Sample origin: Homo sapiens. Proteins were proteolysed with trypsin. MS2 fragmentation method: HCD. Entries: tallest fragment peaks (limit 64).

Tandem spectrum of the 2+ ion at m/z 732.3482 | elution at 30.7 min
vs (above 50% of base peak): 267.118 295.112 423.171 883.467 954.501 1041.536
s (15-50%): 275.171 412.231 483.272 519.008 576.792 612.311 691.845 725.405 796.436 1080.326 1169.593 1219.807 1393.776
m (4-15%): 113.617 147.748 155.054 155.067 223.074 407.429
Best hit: M[Oxidation]FQSASALEAHQK
Confidence in the match: highly likely
Modified residues: oxidation on M1
Molecular formula: C62H98N18O21S
Monoisotopic mass: 1462.6875 Da
Error: -3.8 ppm
Share of listed intensity explained: 80%
Cleavages seen: 10 of 12
Protein: Zinc finger and SCAN domain-containing protein 22 (ZSCAN22, P10073)
Labelled peaks:
| m/z | ion |
|---|---|
| 267.118 | a2 |
| 275.171 | y2 |
| 295.112 | b2 |
| 412.231 | y3 |
| 423.171 | b3 |
| 483.272 | y4 |
| 576.792 | y11-NH3²⁺ |
| 612.311 | y5 |
| 725.405 | y6 |
| 796.436 | y7 |
| 883.467 | y8 |
| 954.501 | y9 |
| 1041.536 | y10 |
| 1169.593 | y11 |